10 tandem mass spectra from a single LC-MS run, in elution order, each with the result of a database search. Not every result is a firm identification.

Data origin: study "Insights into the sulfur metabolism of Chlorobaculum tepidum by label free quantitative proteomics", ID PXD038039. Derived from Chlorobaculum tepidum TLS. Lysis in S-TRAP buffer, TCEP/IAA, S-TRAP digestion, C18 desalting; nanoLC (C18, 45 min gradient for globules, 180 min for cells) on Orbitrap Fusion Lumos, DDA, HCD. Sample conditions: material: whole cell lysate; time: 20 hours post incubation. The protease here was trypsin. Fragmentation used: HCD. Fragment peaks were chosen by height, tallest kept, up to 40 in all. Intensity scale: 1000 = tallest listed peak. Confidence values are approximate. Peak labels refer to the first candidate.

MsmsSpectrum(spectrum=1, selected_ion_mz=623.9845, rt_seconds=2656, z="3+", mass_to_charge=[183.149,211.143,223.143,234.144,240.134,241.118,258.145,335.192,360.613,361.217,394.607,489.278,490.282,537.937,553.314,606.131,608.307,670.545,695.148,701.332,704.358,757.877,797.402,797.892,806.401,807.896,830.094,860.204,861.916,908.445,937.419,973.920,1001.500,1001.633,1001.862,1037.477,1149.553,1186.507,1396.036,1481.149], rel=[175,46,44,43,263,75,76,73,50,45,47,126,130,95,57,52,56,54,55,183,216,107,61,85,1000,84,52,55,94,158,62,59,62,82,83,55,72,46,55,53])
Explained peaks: internal PI-CO (183.149), internal PI (211.143), y2 (234.144), b2-H2O (240.134), b2-NH3 (241.118), b2 (258.145), y3 (335.192), y15^3 (537.937), y11^2 (608.307), y13^2 (701.332), y7 (704.358), y14^2 (757.877), y15-H2O^2 (797.402), y15-NH3^2 (797.892), y15^2 (806.401), b16^2 (861.916)
Sequences that fit:
  KEPIADREPEPGSQTSK picked at isotope +1 (near certain, 99%)
Mods: none
Cleavages seen: 8 of 16
Source protein: Pentapeptide repeat family protein (CT1045, Q8KDK2)
Organism: Chlorobaculum tepidum

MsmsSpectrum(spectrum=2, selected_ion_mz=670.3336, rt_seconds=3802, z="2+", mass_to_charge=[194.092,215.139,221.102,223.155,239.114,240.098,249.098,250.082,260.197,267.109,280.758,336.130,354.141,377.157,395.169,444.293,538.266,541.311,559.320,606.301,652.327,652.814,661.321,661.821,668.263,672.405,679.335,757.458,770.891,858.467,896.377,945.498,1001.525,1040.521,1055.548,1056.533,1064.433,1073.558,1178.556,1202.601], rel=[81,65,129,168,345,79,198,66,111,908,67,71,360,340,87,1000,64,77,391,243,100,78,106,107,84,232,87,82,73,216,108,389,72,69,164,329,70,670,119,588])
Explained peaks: a2 (239.114), b2-H2O (249.098), b2 (267.109), b3-H2O (377.157), b3 (395.169), y4 (444.293), y5 (559.320), parent-NH3^2 (661.821), b6 (668.263), y6 (672.405), y8 (858.467), b8 (896.377), y9 (945.498), y10-H2O (1055.548), y10-NH3 (1056.533), y10 (1073.558), y11 (1202.601)
Sequences that fit:
  HEQSGELN[Deamidated]GLVR (near certain, 99%)
Mods: deamidation on N8
Cleavages seen: 7 of 11
Source protein: Threonine--tRNA ligase (thrS, Q8KAN0)
Organism: Chlorobaculum tepidum

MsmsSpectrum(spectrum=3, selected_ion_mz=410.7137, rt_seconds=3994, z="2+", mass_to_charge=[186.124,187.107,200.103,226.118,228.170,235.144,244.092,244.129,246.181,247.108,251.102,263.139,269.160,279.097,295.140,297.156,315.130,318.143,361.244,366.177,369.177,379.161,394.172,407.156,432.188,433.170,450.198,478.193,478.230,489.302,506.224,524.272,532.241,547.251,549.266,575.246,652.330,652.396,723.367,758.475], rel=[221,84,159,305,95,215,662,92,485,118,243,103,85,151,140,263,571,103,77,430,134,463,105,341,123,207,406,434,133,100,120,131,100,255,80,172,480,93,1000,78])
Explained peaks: internal AGA (200.103), b3 (226.118), y2-H2O (228.170), internal GAD (244.092), y2 (246.181), a4 (269.160), b4 (297.156), internal AGAD (315.130), b5-H2O (394.172), internal GADY (407.156), y4 (524.272), a6 (547.251), b6 (575.246), y6 (652.330), y7 (723.367)
Sequences that fit:
  PAGADYVK (near certain, 98%)
Mods: none
Cleavages seen: 5 of 7
Source protein: Transcriptional regulator (CT1571, Q8KC55)
Organism: Chlorobaculum tepidum

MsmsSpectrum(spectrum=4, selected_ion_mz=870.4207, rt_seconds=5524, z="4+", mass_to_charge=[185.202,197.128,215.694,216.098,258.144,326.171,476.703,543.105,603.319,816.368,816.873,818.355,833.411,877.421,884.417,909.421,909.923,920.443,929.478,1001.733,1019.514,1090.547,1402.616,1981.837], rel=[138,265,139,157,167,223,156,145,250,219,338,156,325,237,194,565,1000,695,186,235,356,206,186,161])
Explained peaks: internal PV (197.128), internal SAV (258.144), internal PVE (326.171), y6 (603.319), y8 (833.411), b16^2 (909.421), b16^2 isotope (909.923), y9 (920.443), y10 (1019.514), y11 (1090.547)
Sequences that fit:
  KLM[Oxidation]SYDEPEREAPSPAPVEASSAVSTENGSGIR picked at isotope +1 (toss-up, 55%)
  none of these (toss-up, 45%)

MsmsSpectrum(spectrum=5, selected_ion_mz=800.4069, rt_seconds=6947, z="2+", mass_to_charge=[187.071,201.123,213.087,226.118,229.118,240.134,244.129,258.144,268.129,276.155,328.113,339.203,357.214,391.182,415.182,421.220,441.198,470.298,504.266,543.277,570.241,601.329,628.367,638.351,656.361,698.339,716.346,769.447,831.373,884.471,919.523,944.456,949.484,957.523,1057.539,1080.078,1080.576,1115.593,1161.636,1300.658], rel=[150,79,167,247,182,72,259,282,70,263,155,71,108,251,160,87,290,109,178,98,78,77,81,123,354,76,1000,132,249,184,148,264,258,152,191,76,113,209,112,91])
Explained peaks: b2 (187.071), internal DI-CO (201.123), internal DP (213.087), internal DI (229.118), internal DK (244.129), y2-H2O (258.144), y2 (276.155), internal DPD (328.113), internal IDK (357.214), y3 (391.182), b4 (415.182), internal IDPD (441.198), internal IDKL (470.298), y4 (504.266), b5 (543.277), internal PDIDE (570.241), a6 (628.367), b6-H2O (638.351), b6 (656.361), y6-H2O (698.339), y6 (716.346), b7 (769.447), y7 (831.373), b8 (884.471), y8 (944.456), y9 (1057.539), y11 (1300.658)
Sequences that fit:
  ADIDKLIDPDIDEK (near certain, 99%)
Mods: none
Cleavages seen: 10 of 13
Source protein: Uroporphyrinogen decarboxylase (hemE, Q8KAW2)
Organism: Chlorobaculum tepidum

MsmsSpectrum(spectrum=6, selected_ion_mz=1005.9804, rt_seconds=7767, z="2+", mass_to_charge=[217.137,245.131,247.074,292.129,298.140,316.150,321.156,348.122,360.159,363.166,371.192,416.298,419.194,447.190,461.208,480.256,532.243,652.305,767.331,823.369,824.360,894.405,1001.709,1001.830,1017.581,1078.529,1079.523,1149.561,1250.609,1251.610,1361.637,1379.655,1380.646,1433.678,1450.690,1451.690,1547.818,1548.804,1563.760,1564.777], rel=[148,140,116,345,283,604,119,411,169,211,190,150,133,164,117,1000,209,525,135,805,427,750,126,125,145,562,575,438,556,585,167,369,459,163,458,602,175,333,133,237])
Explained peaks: internal ML-CO (217.137), internal ML (245.131), internal DM (247.074), b3-H2O (298.140), b3 (316.150), y2-NH3 (321.156), internal TDM (348.122), internal DML (360.159), a4 (419.194), b4 (447.190), internal TDML (461.208), y4 (480.256), y6 (652.305), y8 (823.369), y9 (894.405), y11 (1078.529), y11 isotope (1079.523), y12 (1149.561), y13 (1250.609), y13 isotope (1251.610), y14-H2O (1361.637), y14 (1379.655), y15 (1450.690), y15 isotope (1451.690)
Sequences that fit:
  VTDMLAETAALAGNGDAAYR picked at isotope +1 (near certain, 99%)
Mods: none
Cleavages seen: 11 of 19
Source protein: Aspartokinase/homoserine dehydrogenase (CT2030, Q8KAX1)
Organism: Chlorobaculum tepidum

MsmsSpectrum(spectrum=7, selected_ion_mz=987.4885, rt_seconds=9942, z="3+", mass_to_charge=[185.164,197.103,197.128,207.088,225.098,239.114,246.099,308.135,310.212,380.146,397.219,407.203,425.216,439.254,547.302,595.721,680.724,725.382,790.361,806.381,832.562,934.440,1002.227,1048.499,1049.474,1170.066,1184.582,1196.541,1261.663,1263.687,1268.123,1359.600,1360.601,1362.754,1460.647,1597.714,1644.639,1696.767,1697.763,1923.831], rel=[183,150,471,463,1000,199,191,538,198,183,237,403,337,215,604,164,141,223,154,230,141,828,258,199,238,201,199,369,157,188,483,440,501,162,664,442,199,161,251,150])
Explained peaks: a2 (197.103), internal VP (197.128), b2-H2O (207.088), b2 (225.098), internal HT (239.114), b3-H2O (308.135), internal PVI (310.212), a4 (397.219), b4-H2O (407.203), b4 (425.216), internal PVIE (439.254), y5 (547.302), y14-H2O^2 (790.361), y8 (806.381), y9 (934.440), y20^2 (1048.499), y10 (1049.474), y11 (1196.541), y12 (1359.600), y12 isotope (1360.601), y13 (1460.647), y14 (1597.714), y15 (1696.767), y15 isotope (1697.763)
Sequences that fit:
  HSTVPVIETGAGIVHTYFDQSGDLAMGR picked at isotope +2 (very likely, 90%)
Mods: none
Cleavages seen: 12 of 27
Source protein: Gamma-glutamyl phosphate reductase (proA, Q8KCE9)
Organism: Chlorobaculum tepidum

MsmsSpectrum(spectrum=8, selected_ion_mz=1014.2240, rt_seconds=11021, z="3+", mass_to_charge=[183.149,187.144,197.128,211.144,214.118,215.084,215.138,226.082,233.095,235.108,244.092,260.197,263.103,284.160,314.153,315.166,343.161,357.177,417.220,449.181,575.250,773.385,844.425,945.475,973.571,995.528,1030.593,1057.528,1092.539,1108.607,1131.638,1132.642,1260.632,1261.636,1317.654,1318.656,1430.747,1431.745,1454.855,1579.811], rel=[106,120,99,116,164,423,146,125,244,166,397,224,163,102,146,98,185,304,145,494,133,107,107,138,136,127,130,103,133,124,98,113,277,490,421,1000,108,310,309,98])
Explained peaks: y3^2 (187.144), b2-H2O (215.084), b2 (233.095), y2 (260.197), b3-H2O (314.153), internal TVN (315.166), internal VNE (343.161), internal NEL (357.177), b5 (575.250), y9 (973.571), y10 (1030.593), y11 (1131.638), y11 isotope (1132.642), y14 (1454.855)
Sequences that fit:
  MTVNELLTLQFGTHPLLTGPPTAYALIK picked at isotope +1 (very likely, 90%)
Mods: none
Cleavages seen: 8 of 27
Source protein: NADH oxidase, putative (CT2078, Q8KAS7)
Organism: Chlorobaculum tepidum

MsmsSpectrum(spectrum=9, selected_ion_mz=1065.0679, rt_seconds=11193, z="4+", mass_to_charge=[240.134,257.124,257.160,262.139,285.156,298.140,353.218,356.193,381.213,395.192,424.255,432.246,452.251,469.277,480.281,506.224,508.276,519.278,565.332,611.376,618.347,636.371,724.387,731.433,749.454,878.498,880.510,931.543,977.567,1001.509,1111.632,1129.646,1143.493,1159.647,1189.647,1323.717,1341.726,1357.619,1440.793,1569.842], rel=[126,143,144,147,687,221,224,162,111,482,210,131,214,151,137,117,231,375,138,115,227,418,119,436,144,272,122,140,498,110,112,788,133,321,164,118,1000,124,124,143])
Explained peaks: a3 (257.160), y2 (262.139), b3 (285.156), internal PAE (298.140), b4-NH3 (381.213), internal PPAE (395.192), y4 (432.246), b5-NH3 (452.251), b5 (469.277), internal PPAEI (508.276), y5 (519.278), y11^2 (565.332), internal PTTVLV (611.376), y6 (618.347), internal PPAEIK (636.371), y7 (731.433), y9 (931.543), y11-H2O (1111.632), y11 (1129.646), y22^2 (1159.647), y13-H2O (1323.717), y13 (1341.726), y14 (1440.793), y15 (1569.842)
Sequences that fit:
  GNLLALTLGYSHM[Oxidation]IYFQPPAEIKIEVPDPTTVLVSGIDK picked at isotope +1 (likely, 80%)
  GNLLALTLGYSHM[Oxidation]IYFQ[Deamidated]PPAEIKIEVPDPTTVLVSGIDK (long shot, 5%)
The extra dalton could be deamidation or an isotope peak.
Source protein: Large ribosomal subunit protein uL6 (rplF, Q8KAI6)
Organism: Chlorobaculum tepidum

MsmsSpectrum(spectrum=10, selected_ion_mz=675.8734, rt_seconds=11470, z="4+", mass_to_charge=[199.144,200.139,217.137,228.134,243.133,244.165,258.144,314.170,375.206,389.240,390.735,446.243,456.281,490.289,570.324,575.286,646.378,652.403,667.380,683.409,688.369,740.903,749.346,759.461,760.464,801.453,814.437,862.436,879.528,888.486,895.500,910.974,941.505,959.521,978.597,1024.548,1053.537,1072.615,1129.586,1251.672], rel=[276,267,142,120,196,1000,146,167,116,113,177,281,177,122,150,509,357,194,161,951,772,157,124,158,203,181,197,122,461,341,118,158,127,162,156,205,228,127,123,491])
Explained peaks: internal VV (199.144), a2 (200.139), b2 (228.134), internal IE (243.133), y2 (244.165), internal IEA (314.170), y3 (375.206), b7^2 (390.735), y4 (446.243), internal IKVD (456.281), b5 (570.324), y5 (575.286), b6 (683.409), y6 (688.369), b14^2 (740.903), y7 (801.453), b15^2 (814.437), b8 (879.528), y8 (888.486), y17^2 (910.974), y9-H2O (941.505), y9 (959.521), b9 (978.597), y10 (1072.615)
Sequences that fit:
  NIKVDLPVVGDSKDFLASLIEAMPK picked at isotope +1 (near certain, 99%)
Mods: none
Cleavages seen: 16 of 24
Source protein: Acetolactate synthase (ilvB, Q8KER5)
Organism: Chlorobaculum tepidum